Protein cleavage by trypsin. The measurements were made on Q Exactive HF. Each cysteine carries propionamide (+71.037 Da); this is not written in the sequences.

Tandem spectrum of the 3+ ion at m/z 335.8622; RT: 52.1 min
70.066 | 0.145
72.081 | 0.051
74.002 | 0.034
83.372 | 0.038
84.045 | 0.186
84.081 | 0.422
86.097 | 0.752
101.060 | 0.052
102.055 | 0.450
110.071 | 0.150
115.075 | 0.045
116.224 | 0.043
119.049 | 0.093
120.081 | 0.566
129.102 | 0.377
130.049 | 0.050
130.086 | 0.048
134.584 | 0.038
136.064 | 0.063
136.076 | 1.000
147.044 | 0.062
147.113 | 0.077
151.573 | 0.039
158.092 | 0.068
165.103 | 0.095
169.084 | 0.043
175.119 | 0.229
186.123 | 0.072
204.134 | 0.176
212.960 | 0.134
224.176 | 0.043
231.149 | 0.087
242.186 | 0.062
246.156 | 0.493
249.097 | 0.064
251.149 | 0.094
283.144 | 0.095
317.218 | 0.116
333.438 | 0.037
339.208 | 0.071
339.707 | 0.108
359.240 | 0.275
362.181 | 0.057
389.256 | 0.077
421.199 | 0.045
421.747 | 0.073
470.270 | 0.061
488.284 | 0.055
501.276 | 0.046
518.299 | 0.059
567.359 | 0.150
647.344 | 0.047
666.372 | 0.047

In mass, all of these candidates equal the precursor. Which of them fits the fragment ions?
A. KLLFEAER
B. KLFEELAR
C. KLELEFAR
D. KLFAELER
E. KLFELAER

Option B: KLFEELAR. How many b and y ions match? 2 for A, 8 for B, 3 for C, 3 for D and 5 for E.

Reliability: 0.99
Fragment ions:
84.045 → immonium E-H2O
84.081 → immonium K-NH3
86.097 → immonium L/I
102.055 → immonium E
120.081 → immonium F
158.092 → y1-NH3
175.119 → y1
186.123 → b3-H2O++
224.176 → b2-H2O
242.186 → b2
246.156 → y2
359.240 → y3
389.256 → b3
470.270 → y4-H2O
488.284 → y4
501.276 → b4-NH3
518.299 → b4
647.344 → b5